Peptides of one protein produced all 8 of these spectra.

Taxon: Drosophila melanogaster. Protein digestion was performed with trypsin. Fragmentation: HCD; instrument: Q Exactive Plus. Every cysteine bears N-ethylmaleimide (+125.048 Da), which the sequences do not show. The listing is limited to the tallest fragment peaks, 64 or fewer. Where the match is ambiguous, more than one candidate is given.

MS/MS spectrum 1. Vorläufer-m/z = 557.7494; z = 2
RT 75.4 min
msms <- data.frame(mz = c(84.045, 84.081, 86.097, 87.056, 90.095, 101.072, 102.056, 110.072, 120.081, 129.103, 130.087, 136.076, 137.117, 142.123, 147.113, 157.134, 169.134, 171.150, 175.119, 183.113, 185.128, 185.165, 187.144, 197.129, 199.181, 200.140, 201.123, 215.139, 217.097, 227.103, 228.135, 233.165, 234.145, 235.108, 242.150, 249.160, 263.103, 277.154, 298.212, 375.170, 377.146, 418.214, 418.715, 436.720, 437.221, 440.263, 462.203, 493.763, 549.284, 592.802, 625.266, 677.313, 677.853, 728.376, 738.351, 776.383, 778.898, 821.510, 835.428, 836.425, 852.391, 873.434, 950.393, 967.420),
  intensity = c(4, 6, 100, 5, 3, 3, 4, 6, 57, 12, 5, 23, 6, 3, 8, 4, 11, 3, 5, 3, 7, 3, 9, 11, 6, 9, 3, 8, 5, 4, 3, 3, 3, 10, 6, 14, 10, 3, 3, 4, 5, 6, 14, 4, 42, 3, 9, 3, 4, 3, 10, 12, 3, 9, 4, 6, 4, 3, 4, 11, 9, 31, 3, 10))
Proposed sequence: FDNLYSCK
Conf.: 99%
Competing matches: none in contention
Peak labels:
mz,ion
86.10,immonium L/I
120.08,immonium F
136.08,immonium Y
249.16,int LY-CO
129.10,y1-H2O
625.27,y4
235.11,a2
967.42,y7
263.10,b2
200.14,int NL-CO
852.39,y6
462.20,y3
147.11,y1
84.08,immonium K-NH3
87.06,immonium N
130.09,y1-NH3
377.15,b3
375.17,y2
738.35,y5
228.14,int NL
950.39,y7-NH3
277.15,int LY

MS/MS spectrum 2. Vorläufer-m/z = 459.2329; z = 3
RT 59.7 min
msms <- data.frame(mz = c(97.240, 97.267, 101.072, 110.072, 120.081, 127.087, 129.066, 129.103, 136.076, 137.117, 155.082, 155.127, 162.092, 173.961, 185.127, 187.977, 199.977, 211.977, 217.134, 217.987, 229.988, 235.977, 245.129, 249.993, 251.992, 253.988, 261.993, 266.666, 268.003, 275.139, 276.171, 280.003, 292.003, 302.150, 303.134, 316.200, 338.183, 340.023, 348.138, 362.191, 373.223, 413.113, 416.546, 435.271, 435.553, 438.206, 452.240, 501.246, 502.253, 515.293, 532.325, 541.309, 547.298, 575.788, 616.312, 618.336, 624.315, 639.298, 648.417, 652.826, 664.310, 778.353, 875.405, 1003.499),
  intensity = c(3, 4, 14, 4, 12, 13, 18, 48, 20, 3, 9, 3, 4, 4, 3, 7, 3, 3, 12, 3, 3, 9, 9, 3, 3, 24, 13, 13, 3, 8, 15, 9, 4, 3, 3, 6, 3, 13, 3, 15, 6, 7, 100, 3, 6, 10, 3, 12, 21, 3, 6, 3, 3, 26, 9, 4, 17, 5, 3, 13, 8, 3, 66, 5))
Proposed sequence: AGPFKPNYYRY
Conf.: 99%
Competing matches: none in contention
Peak labels:
mz,ion
416.55,y9(3+)
875.41,y6
575.79,y8(2+)
502.25,y7(2+)
136.08,immonium Y
129.07,b2
624.32,y9(2+)
101.07,a2
652.83,y10(2+)
120.08,immonium F
501.25,y3
438.21,y6(2+)
664.31,y4
435.55,y10(3+)
373.22,int PFK
1003.50,y7
778.35,y5
302.15,int GPF
338.18,y2

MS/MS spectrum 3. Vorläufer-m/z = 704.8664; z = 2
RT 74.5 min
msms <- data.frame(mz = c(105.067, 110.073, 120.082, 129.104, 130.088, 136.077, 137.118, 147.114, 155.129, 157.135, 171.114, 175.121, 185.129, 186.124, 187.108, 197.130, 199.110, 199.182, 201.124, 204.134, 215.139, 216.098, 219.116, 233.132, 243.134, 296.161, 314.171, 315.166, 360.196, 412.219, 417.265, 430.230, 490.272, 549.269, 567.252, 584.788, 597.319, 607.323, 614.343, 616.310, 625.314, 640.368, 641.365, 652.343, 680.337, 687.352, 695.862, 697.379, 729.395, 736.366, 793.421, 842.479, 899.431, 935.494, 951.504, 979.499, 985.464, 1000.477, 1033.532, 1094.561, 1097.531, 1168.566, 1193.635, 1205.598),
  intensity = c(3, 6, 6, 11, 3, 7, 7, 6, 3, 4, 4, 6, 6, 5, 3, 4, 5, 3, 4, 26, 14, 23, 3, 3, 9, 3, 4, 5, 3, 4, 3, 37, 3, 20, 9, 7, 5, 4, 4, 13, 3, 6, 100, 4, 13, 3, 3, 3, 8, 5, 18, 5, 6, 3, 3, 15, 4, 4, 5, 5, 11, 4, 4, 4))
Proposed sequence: SQVDHIIWPEGK
Conf.: 99%
Competing matches: none in contention
Peak labels:
mz,ion
430.23,y4
204.13,y2
216.10,b2
793.42,b7
979.50,b8
616.31,y5
680.34,b6
129.10,y1-H2O
567.25,b5
729.40,y6
147.11,y1
110.07,immonium H
842.48,y7
186.12,y2-H2O
1094.56,y9
597.32,y10(2+)
315.17,b3
1193.64,y10
1205.60,b10
652.34,y11-H2O(2+)
412.22,y4-H2O
695.86,precursor-H2O(2+)
951.50,a8
130.09,y1-NH3
490.27,y8(2+)
187.11,y2-NH3

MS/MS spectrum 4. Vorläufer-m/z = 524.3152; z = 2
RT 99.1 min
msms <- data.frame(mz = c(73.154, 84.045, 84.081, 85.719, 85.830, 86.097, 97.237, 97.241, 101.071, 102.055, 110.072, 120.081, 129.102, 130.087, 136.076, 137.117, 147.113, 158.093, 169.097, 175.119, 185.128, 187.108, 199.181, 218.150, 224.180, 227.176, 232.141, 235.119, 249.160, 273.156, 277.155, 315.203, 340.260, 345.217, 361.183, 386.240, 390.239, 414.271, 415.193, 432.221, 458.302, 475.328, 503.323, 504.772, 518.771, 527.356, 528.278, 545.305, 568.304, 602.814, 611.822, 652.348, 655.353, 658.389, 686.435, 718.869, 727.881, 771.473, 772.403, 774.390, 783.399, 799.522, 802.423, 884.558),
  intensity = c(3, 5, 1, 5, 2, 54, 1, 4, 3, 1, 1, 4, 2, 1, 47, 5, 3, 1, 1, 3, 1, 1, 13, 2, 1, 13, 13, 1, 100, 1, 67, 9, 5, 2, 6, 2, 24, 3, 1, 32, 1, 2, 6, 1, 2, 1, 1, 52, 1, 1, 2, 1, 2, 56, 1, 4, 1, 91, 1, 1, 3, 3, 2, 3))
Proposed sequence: YIILLAEGR
Conf.: 99%
Competing matches: none in contention
Peak labels:
mz,ion
249.16,a2
771.47,y7
277.16,b2
658.39,y6
86.10,immonium L/I
545.31,y5
136.08,immonium Y
432.22,y4
390.24,b3
199.18,int II-CO
227.18,int II
232.14,y2
361.18,y3
503.32,b4
340.26,int IIL
84.05,immonium E-H2O
884.56,y8
175.12,y1
475.33,a4
386.24,y7(2+)
415.19,y4-NH3
185.13,int LA
102.06,immonium E
528.28,y5-NH3
273.16,y5(2+)
158.09,y1-NH3

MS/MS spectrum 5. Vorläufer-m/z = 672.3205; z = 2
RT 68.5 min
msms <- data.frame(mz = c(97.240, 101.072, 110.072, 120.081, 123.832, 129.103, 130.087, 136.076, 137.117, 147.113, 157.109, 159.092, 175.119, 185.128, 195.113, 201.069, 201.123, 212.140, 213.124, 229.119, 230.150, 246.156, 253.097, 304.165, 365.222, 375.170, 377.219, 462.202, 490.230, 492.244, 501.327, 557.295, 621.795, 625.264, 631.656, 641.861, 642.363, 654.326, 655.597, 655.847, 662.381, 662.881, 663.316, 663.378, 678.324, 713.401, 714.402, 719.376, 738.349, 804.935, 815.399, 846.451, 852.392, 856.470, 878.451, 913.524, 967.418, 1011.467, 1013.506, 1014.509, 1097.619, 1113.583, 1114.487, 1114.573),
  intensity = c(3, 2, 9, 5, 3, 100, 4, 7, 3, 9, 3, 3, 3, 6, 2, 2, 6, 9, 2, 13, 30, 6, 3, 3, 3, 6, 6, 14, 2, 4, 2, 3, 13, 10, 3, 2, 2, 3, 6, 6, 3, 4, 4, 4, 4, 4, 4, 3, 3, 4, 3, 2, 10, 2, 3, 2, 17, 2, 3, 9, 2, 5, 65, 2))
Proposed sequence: TKFDNLYSCK
Conf.: 99%
Competing matches: none in contention
Peak labels:
mz,ion
129.10,y1-H2O
1114.49,y8
230.15,b2
967.42,y7
462.20,y3
621.80,y9(2+)
625.26,y4
852.39,y6
212.14,b2-H2O
147.11,y1
136.08,immonium Y
375.17,y2
377.22,b3
120.08,immonium F
663.32,precursor-H2O(2+)
130.09,y1-NH3
492.24,b4
719.38,b6
738.35,y5
213.12,b2-NH3
490.23,int FDNL

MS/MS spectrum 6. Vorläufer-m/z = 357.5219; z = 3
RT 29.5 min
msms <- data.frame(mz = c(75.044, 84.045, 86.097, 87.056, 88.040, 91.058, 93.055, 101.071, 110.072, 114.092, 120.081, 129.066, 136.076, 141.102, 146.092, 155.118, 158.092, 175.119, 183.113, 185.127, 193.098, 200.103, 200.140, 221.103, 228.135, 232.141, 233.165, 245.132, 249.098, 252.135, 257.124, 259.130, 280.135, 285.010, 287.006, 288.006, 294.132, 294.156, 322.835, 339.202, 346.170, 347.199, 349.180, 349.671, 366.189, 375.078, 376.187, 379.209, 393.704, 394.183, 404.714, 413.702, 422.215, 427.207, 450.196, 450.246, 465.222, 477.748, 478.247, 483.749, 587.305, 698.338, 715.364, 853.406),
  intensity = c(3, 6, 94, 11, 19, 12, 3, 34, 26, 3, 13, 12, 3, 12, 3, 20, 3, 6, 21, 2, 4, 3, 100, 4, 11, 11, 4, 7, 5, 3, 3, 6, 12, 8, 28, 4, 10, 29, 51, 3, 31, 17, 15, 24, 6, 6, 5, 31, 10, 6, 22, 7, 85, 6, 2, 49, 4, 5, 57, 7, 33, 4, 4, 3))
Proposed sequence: NIGAQHAFGR
Conf.: 99%
Competing matches: none in contention
Peak labels:
mz,ion
200.14,a2
86.10,immonium L/I
422.22,y8(2+)
450.25,y4
101.07,immonium Q
587.31,y5
379.21,y3
294.16,y5(2+)
110.07,immonium H
349.67,y6-NH3(2+)
120.08,immonium F
129.07,int GA
87.06,a1
228.14,b2
232.14,y2
393.70,y7(2+)
413.70,y8-NH3(2+)
84.05,immonium Q-NH3
394.18,int GAQH
175.12,y1
715.36,y6
698.34,y6-NH3
257.12,int GAQ
158.09,y1-NH3
200.10,int AQ

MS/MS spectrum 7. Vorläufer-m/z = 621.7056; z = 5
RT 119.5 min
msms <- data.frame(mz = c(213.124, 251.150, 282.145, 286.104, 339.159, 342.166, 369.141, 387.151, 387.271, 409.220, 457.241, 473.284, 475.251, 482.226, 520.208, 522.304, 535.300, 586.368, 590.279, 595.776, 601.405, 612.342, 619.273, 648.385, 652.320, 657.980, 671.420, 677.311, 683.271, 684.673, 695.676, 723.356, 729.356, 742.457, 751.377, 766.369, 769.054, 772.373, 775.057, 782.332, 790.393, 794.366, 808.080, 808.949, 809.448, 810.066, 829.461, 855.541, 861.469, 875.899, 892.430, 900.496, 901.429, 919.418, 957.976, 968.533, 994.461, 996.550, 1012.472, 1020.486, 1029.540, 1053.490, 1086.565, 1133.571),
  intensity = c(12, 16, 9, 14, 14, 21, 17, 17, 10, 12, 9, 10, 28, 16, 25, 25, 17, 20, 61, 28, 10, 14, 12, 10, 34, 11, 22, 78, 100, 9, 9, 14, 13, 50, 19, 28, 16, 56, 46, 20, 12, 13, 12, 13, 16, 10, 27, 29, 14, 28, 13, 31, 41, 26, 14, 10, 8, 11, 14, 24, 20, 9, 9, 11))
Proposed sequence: KM[Oxidation]DEYVASLHLPTFDAHLTELSDEQAK
Conf.: 99%
Competing matches: none in contention
Peak labels:
mz,ion
683.27,b5
677.31,y6
590.28,y5
772.37,b20(3+)
775.06,y21(3+)
901.43,y16(2+)
652.32,b11(2+)
475.25,y4
595.78,b10(2+)
520.21,b4
1020.49,y9
782.33,b6
751.38,b13(2+)
251.15,int LH
339.16,y6(2+)
957.98,y17(2+)
892.43,y16-H2O(2+)
729.36,b19(3+)
808.08,y22(3+)
790.39,y7
409.22,int ASLH
619.27,b5-CH4SO
1133.57,y10
657.98,b17(3+)
810.07,b21(3+)
1053.49,b9
457.24,y4-H2O
684.67,y18(3+)
695.68,b18(3+)

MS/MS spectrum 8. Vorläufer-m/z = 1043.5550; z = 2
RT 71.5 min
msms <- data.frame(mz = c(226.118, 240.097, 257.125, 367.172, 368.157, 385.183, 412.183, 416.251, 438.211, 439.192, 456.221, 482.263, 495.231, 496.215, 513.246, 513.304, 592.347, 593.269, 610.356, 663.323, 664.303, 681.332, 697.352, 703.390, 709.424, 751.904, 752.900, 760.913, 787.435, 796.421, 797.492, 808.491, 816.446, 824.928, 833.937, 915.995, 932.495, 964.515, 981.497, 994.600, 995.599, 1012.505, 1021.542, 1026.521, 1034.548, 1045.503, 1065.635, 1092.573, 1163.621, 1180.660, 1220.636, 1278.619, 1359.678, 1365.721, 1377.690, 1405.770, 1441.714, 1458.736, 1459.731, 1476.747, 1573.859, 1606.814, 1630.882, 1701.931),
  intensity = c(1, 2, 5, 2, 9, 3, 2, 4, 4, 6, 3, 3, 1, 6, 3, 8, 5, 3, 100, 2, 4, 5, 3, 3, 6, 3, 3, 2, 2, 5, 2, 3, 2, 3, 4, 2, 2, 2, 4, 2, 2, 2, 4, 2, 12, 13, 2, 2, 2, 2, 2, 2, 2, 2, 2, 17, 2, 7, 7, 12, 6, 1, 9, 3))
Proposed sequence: QQQAGPAPQDASVVVPPPATK
Conf.: 99%
Competing matches: none in contention
Peak labels:
mz,ion
610.36,y6
1405.77,y14
1034.55,precursor-H2O(2+)
1476.75,b15
1630.88,y17
368.16,b3-NH3
513.30,y5
1459.73,b15-NH3
1458.74,b15-H2O
1573.86,y16
496.22,b5-NH3
709.42,y7
439.19,b4-NH3
257.13,b2
681.33,b7
592.35,y6-H2O
664.30,b7-NH3
416.25,y4
438.21,b4-H2O
1701.93,y18
385.18,b3
593.27,b6-NH3
808.49,y8
703.39,y14(2+)
456.22,b4
513.25,b5
663.32,b7-H2O
240.10,b2-NH3
1377.69,b14
995.60,y10 M+1
367.17,b3-H2O
1180.66,y12
1065.64,y11
994.60,y10
412.18,int APQD
1278.62,b13
1359.68,b14-H2O
787.44,y16(2+)
226.12,int PQ
495.23,b5-H2O

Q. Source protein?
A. Adenosylhomocysteinase-like 1 (AhcyL1, Q9VZX9).

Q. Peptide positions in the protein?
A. QQQAGPAPQDASVVVPPPATK (20-40), NIGAQHAFGR (99-108), TKFDNLYSCK (276-285), FDNLYSCK (278-285), SQVDHIIWPEGK (412-423), YIILLAEGR (424-432), KMDEYVASLHLPTFDAHLTELSDEQAK (478-504), AGPFKPNYYRY (511-521).

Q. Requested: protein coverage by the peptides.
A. Residues covered: 100; residues in the protein: 521; coverage: 19%.